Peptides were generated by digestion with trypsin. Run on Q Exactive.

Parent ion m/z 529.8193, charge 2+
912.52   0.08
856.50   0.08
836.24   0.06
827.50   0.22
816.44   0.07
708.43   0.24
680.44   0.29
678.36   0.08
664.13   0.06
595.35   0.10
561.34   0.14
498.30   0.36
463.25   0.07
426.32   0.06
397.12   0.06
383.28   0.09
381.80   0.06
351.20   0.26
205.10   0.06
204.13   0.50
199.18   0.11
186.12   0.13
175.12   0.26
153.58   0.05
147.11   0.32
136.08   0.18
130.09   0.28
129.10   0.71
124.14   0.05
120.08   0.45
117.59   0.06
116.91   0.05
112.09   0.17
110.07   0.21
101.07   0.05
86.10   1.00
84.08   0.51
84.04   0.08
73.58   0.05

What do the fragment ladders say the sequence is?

Taking the precursor at m/z 529.8193 with its charge of 2+, we get a neutral mass of 1057.624 Da.

Reading the y ions from the C-terminus, with water plus a proton (19.018) as the start:
y1 147.11: +128.09 = K
y2 204.13: +57.02 = G
y3 351.20: +147.07 = F
y5 561.34: +210.14 = maybe L/I + P; order not shown
Beyond the last y ion, up to the whole peptide (MH+): 497.29 = a stretch that the mass alone does not identify

Series: b; read from: N-terminus; start: a proton (1.007):
b 383.28: +382.27 = a stretch that the mass alone does not identify
b 498.30: +115.02 = D
b 595.35: +97.05 = P
b 708.43: +113.08 = L/I
b 912.52: +204.09 = maybe F + G; order not shown
Remainder from the last b ion to MH+ minus water: 128.10 = K

Result: [gap 382.27]DPLFGK, incomplete where a mass is shown. L stands for leucine or isoleucine, which have the same mass.

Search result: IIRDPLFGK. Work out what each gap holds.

IIR accounts for the 382.27 gap (calc. 382.269).
Whole peptide: calculated 1057.628 Da, measured 1057.624.

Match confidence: secure, 99%
Marked peaks:
147.11  y(1)
204.13  y(2)
351.20  y(3)
561.34  y(5)
383.28  b(3)
498.30  b(4)
595.35  b(5)
708.43  b(6)
912.52  b(8)
129.10  y(1)-H2O
130.09  y(1)-NH3
186.12  y(2)-H2O
199.18  a(2)
680.44  a(6)
205.10  internal FG
84.08  Imm-K-NH3
86.10  Imm-L/I
112.09  Imm-R-NH3
120.08  Imm-F